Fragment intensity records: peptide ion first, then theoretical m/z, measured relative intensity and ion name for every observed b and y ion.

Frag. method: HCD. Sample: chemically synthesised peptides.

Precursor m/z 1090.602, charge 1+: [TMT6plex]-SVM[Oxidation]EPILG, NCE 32
[
[189.123, 200] (y2)
[317.202, 3401] (b1)
[399.260, 1600] (y4)
[416.271, 6602] (b2)
[528.303, 200] (y5)
[563.306, 3601] (b3)
[692.349, 10000] (b4)
[789.401, 1801] (b5)
[902.485, 4800] (b6)
[1015.570, 3601] (b7)
]

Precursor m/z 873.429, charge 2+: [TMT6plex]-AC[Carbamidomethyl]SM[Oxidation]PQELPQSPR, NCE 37
[
[175.119, 1818] (y1)
[272.172, 4546] (y2)
[301.207, 9092] (b1)
[359.204, 1818] (y3)
[461.238, 5454] (b2)
[548.270, 7271] (b3)
[584.315, 10000] (y5)
[695.305, 3635] (b4)
[697.399, 9092] (y6)
[826.442, 3635] (y7)
[1051.553, 10000] (y9)
[1162.543, 909] (b8)
]

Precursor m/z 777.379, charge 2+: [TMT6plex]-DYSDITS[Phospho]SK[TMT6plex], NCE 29
[
[345.197, 3799] (b1)
[376.276, 2400] (y1)
[463.308, 5898] (y2)
[508.260, 1500] (b2)
[595.292, 1000] (b3)
[630.306, 300] (y3)
[710.319, 10000] (b4)
[823.404, 3000] (b5)
[844.438, 1000] (y5)
[924.451, 1300] (b6)
[1046.497, 300] (y7)
]

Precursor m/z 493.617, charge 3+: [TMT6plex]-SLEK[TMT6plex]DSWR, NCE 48
[
[175.119, 10000] (y1)
[317.202, 3799] (b1)
[361.198, 1300] (y2)
[430.286, 2600] (b2)
[448.230, 7798] (y3)
[458.797, 1000] (b4++)
[460.761, 300] (y5++)
[516.310, 3899] (b5++)
[525.282, 100] (y6++)
[559.329, 2200] (b3)
[559.827, 300] (b6++)
[563.257, 700] (y4)
[581.825, 100] (y7++)
]

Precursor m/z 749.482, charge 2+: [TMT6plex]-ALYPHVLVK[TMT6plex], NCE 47
[
[301.207, 10000] (b1)
[376.276, 2700] (y1)
[406.237, 200] (b5++)
[414.291, 5601] (b2)
[475.344, 1300] (y2)
[577.355, 2600] (b3)
[588.428, 1300] (y3)
[674.407, 100] (b4)
[687.497, 500] (y4)
[811.466, 400] (b5)
[824.556, 100] (y5)
[921.608, 200] (y6)
]

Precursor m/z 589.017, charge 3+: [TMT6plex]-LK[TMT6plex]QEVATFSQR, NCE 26
[
[175.119, 5601] (y1)
[343.254, 3201] (b1)
[350.760, 2900] (b2++)
[390.210, 600] (y3)
[414.789, 3000] (b3++)
[479.310, 10000] (b4++)
[528.845, 7202] (b5++)
[537.278, 1100] (y4)
[564.363, 5000] (b6++)
[614.887, 5698] (b7++)
[638.326, 2100] (y5)
[688.421, 3799] (b8++)
[709.363, 4199] (y6)
[711.899, 2900] (y10++)
[731.937, 4399] (b9++)
[795.966, 3999] (b10++)
[808.431, 4299] (y7)
[1065.532, 1899] (y9)
]